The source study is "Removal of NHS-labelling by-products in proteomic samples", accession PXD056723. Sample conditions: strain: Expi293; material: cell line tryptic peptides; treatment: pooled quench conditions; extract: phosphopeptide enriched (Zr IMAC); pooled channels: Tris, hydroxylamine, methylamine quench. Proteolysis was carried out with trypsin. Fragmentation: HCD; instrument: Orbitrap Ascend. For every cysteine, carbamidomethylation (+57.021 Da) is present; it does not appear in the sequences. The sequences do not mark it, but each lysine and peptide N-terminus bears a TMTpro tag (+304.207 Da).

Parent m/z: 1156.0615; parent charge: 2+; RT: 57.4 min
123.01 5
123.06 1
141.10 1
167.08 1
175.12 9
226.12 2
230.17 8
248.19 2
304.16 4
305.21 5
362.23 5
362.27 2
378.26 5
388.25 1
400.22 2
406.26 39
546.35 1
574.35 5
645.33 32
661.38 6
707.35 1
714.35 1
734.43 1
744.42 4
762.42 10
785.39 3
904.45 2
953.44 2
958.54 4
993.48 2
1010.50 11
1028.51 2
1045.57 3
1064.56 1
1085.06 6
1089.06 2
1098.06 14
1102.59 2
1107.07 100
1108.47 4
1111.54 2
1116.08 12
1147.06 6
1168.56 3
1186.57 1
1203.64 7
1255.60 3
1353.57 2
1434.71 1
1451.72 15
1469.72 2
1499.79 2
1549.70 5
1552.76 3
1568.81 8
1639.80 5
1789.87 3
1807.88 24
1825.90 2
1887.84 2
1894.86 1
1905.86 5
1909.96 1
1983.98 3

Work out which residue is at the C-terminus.
Arginine, R.

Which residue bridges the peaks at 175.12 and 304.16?
That is a gap of 129.04, so it matches glutamate (E) (residue mass 129.04).

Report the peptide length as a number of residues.
19 amino acid residues.

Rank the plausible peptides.
1. TPASTPVSGTPQAS(ph)PMIER: 0.99

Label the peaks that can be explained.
{"1107.07": "parent-H3PO4++", "406.26": "b1", "645.33": "y5", "1807.88": "y18-H3PO4", "1451.72": "y14-H3PO4", "1010.50": "y9-H3PO4", "762.42": "b5", "175.12": "y1", "1568.81": "b14-H3PO4", "1203.64": "b10", "1147.06": "parent-H2O++", "661.38": "b4", "1639.80": "y16-H3PO4", "378.26": "a1", "1905.86": "y18", "1549.70": "y14", "305.21": "intact tag", "574.35": "b3", "1108.47": "y9", "304.16": "y2", "744.42": "b5-H2O", "958.54": "b7", "1045.57": "b8", "1255.60": "y12-H3PO4", "1552.76": "y15-H3PO4", "785.39": "y7-H3PO4", "1168.56": "y11-H3PO4", "953.44": "y18++", "1887.84": "y18-H2O", "904.45": "y18-H3PO4++", "1353.57": "y12", "1499.79": "b13", "400.22": "y3-NH3", "226.12": "internal PQ", "1111.54": "y10-H3PO4", "546.35": "a3", "714.35": "y6-H3PO4", "1894.86": "b16", "734.43": "a5"}

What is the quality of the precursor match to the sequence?
Calculated m/z: 1156.0699; error: -7.2 ppm.